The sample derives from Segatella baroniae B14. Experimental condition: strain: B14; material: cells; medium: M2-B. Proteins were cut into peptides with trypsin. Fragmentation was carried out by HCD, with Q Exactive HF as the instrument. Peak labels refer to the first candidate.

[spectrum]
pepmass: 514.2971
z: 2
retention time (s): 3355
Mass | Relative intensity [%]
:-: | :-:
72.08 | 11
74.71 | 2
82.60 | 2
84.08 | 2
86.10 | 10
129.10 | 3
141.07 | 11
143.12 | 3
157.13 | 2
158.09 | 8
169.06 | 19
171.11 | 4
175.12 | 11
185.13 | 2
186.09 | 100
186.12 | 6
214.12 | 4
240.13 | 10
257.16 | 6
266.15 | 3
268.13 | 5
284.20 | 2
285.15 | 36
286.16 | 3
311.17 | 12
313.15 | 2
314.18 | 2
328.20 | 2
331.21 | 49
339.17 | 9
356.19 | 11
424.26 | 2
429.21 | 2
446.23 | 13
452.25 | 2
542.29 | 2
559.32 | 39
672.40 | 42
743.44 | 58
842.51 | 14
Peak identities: y1 +R at 175.12, y3 +GV at 331.21, y4 +D at 446.23, y5 +L at 559.32, y6 +I at 672.40, y7 +A at 743.44, y8 +V at 842.51, b2 +AN at 186.09, b3 +V at 285.15, b4 +A at 356.19, y3-17 at 314.18, y4-17 at 429.21, y5-17 at 542.29, b2-17 at 169.06, b3-17 at 268.13, b4-17 at 339.17, b5-17 at 452.25, a2 at 158.09, a3 at 257.16, a4 at 328.20, int. VA-28 at 143.12, int. AI-28 at 157.13, int. VA at 171.11, int. AI at 185.13, int. NV-28 at 186.12, int. NV at 214.12, int. VAI at 284.20, imm V at 72.08, imm L/I at 86.10
What it could be:
1) ANVAILDGVR, probability 0.99
Modifications: none
Chemical formula: C44H78N14O14
Precursor error: -2.5 ppm
Intensity explained: 90%
Protein's organism: Segatella baroniae
Order taken from the database: A1-N2, G8-V9